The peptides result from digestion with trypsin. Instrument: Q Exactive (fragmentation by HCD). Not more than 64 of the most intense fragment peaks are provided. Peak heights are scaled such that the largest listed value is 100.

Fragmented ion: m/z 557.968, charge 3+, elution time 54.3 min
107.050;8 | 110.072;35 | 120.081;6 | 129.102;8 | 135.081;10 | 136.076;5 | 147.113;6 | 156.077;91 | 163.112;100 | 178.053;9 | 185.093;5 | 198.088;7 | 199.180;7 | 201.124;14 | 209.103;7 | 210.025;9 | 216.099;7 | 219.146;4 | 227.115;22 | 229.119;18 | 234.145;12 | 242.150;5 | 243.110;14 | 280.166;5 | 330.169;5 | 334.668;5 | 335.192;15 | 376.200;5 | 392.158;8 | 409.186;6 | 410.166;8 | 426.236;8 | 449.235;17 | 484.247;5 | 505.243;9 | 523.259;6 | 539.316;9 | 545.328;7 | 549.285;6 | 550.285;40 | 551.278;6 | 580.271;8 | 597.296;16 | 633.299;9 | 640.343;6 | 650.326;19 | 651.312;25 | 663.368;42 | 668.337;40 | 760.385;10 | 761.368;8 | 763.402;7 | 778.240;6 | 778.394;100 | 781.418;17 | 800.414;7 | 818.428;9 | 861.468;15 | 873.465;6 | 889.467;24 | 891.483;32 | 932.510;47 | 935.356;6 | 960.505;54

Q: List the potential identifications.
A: {"QNPSIGAIIDLTNTSK": "99%"}

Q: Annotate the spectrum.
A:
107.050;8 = ? | 110.072;35 = ? | 120.081;6 = ? | 129.102;8 = y1-18 | 135.081;10 = ? | 136.076;5 = ? | 147.113;6 = y1 | 156.077;91 = ? | 163.112;100 = ? | 178.053;9 = ? | 185.093;5 = int(PS) | 198.088;7 = int(TN-18) | 199.180;7 = ? | 201.124;14 = int(SI) | 209.103;7 = ? | 210.025;9 = ? | 216.099;7 = int(TN) | 219.146;4 = ? | 227.115;22 = ? | 229.119;18 = int(ID) | 234.145;12 = y2 | 242.150;5 = int(IGA) | 243.110;14 = b2 | 280.166;5 = ? | 330.169;5 = ? | 334.668;5 = ? | 335.192;15 = y3 | 376.200;5 = ? | 392.158;8 = ? | 409.186;6 = b4-18 | 410.166;8 = b4-17 | 426.236;8 = int(PSIGA) | 449.235;17 = y4 | 484.247;5 = ? | 505.243;9 = ? | 523.259;6 = ? | 539.316;9 = int(PSIGAI) | 545.328;7 = ? | 549.285;6 = ? | 550.285;40 = y5 | 551.278;6 = ? | 580.271;8 = b6-17 | 597.296;16 = b6 | 633.299;9 = ? | 640.343;6 = a7 | 650.326;19 = b7-18 | 651.312;25 = b7-17 | 663.368;42 = y6 | 668.337;40 = b7 | 760.385;10 = y7-18 | 761.368;8 = y7-17 | 763.402;7 = b8-18 | 778.240;6 = ? | 778.394;100 = y7 | 781.418;17 = b8 | 800.414;7 = ? | 818.428;9 = ? | 861.468;15 = ? | 873.465;6 = y8-18 | 889.467;24 = ? | 891.483;32 = y8 | 932.510;47 = ? | 935.356;6 = ? | 960.505;54 = ?

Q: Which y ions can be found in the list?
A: y1, y2, y3, y4, y5, y6, y7 and y8.

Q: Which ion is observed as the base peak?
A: Peak m/z 778.394 -> y7: the last 7 residues (DLTNTSK), charge 1+.

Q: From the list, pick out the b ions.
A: b2, b6, b7 and b8.

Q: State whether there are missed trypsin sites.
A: No missed cleavages.